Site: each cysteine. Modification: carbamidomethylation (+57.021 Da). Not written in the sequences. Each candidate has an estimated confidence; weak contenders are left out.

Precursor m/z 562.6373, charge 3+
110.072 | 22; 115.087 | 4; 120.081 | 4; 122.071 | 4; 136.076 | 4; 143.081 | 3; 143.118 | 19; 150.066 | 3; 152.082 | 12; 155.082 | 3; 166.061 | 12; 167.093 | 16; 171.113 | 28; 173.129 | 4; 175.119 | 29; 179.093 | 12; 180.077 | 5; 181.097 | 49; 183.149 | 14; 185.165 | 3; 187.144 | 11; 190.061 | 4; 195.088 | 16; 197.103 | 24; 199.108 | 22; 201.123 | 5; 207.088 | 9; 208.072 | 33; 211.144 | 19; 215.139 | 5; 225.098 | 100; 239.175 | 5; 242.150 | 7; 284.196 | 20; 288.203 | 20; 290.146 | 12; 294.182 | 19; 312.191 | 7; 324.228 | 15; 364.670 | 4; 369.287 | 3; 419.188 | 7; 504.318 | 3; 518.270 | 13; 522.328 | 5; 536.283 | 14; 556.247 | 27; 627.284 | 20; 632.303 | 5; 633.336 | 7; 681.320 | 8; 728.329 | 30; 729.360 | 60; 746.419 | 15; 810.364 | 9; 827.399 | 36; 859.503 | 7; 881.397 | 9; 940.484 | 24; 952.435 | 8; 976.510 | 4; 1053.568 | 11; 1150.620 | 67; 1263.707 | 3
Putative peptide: SHPTLPLLVTAHEDR
Estimated probability: 99%
PTMs: none
Molecular formula: C74H120N22O23
Monoisotopic mass: 1684.8897 Da
Precursor mass error: +0.2 ppm
Share of listed intensity explained: 68%
Bond coverage: 12 of 14
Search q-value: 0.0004
Ions assigned: 110.072: imm. H; 171.113: internal PT-CO; 173.129: internal VT-CO; 175.119: y1; 181.097: internal PT-H2O; 183.149: internal LP-CO; 187.144: internal TL-CO; 197.103: a2; 199.108: internal PT; 201.123: internal VT; 207.088: b2-H2O; 211.144: internal LP; 215.139: internal TL; 225.098: b2; 290.146: y2; 294.182: internal PTL-H2O; 312.191: internal PTL; 324.228: internal LPL; 364.670: y6 2+; 419.188: y3; 518.270: b5-H2O; 522.328: internal PTLPL; 536.283: b5; 556.247: y4; 627.284: y5; 633.336: b6; 728.329: y6; 746.419: b7; 827.399: y7; 859.503: b8; 940.484: y8; 1053.568: y9; 1150.620: y10; 1263.707: y11

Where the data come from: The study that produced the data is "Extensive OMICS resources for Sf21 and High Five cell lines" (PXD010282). Species listed for the study: Spodoptera frugiperda and Trichoplusia ni. Recorded for this sample: strain: Sf21; material: cells; extract: tryptic peptides, high pH reversed-phase prefractionated; method: MaxQuant Andromeda peak list, HCD FTMS. Proteolytic enzyme: trypsin. Processing: isotope clusters collapsed and converted to charge 1; other peaks left as measured.